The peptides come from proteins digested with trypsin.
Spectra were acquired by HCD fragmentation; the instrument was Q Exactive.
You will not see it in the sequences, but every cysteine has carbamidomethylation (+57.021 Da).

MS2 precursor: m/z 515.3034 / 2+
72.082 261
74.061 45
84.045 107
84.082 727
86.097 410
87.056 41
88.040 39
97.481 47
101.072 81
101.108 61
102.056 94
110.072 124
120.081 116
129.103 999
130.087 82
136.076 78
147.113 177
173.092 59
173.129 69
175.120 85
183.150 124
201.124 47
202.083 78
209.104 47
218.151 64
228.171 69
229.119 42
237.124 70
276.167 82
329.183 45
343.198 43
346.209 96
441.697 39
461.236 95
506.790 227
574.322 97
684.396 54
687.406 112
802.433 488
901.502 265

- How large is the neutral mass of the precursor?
  1028.592 Da, obtained as 2 × (m/z − 1.00728).

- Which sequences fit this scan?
  1. KVDLLDQAK [very strong]

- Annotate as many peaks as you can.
  72.082 immonium V, 84.045 immonium Q-NH3, 84.082 immonium K-NH3, 86.097 immonium L/I, 88.040 immonium D, 101.072 immonium Q, 101.108 a1, 129.103 y1-H2O, 130.087 y1-NH3, 147.113 y1, 201.124 y2-NH3, 218.151 y2, 228.171 b2, 229.119 int DL, 329.183 y3-NH3, 343.198 b3, 346.209 y3, 461.236 y4, 506.790 parent-NH3^2, 574.322 y5, 684.396 b6, 687.406 y6, 802.433 y7, 901.502 y8

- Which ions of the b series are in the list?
  b2, b3 and b6.

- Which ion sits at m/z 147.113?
  It is y1 at m/z 147.113: the last residue (K), charge 1+.